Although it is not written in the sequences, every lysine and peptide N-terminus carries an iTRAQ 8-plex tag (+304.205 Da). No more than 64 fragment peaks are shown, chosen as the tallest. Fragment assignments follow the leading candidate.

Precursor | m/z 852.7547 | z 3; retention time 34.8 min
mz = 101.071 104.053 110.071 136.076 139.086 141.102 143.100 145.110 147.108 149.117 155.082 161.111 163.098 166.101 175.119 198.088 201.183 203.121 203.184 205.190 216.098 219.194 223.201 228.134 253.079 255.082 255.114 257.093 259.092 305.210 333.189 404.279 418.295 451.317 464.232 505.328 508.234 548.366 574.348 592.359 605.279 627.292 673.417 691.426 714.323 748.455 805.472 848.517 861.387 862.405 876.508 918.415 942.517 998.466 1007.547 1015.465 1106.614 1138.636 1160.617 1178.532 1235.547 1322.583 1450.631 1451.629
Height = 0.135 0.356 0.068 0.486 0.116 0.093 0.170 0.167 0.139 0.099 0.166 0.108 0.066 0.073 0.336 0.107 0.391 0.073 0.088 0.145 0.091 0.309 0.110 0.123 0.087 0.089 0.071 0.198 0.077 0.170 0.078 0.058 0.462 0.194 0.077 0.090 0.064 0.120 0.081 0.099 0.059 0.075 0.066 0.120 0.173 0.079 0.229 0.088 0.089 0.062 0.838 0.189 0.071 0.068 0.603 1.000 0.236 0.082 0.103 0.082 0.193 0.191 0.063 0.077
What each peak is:
175.12 → y1
333.19 → y3
464.23 → y4
627.29 → y5
714.32 → y6
861.39 → y7
918.42 → y8
1015.47 → y9
508.23 → y9++
1178.53 → y10
1235.55 → y11
1322.58 → y12
1450.63 → y13
418.30 → b1
505.33 → b2
592.36 → b3
691.43 → b4
748.46 → b5
805.47 → b6
876.51 → b7
1007.55 → b8
1106.61 → b9
574.35 → b3-H2O
673.42 → b4-H2O
848.52 → a7
155.08 → internal PG
198.09 → internal QS-H2O
216.10 → internal QS
228.13 → internal VQ
101.07 → imm(Q)
104.05 → imm(M)
136.08 → imm(Y)
305.21 → cleaved tag
1451.63 → y13 isotope
Matches:
#1 LSSVGGAMVQSGYPGFSYMSAR, confident, 99%
PTMs: only the fixed ones; Molecular formula: C105[13C]7H174N29[15N]O34S2; Precursor mass error: -1.3 ppm; Intensity explained: 67%; Backbone bonds with an ion: 20 of 21; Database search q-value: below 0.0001; Source protein: Neuronal intermediate filament family member 1 (A0A3Q1FXX1); Protein positions: 406-427; Taxon: Acanthochromis polyacanthus; Order not fixed by the main ion series: S20-A21

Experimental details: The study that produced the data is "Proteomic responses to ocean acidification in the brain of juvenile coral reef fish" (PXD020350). organism=Acanthochromis polyacanthus. Recorded for this sample: material: whole brain; time: juvenile, 5 weeks old; extract: protein, tryptic peptides, SCX fractionated; mixed channels: control and elevated CO2 (short-term, long-term, inter-generational) for sensitive and tolerant parental phenotypes. Protease: trypsin. MS instrument: Q Exactive HF.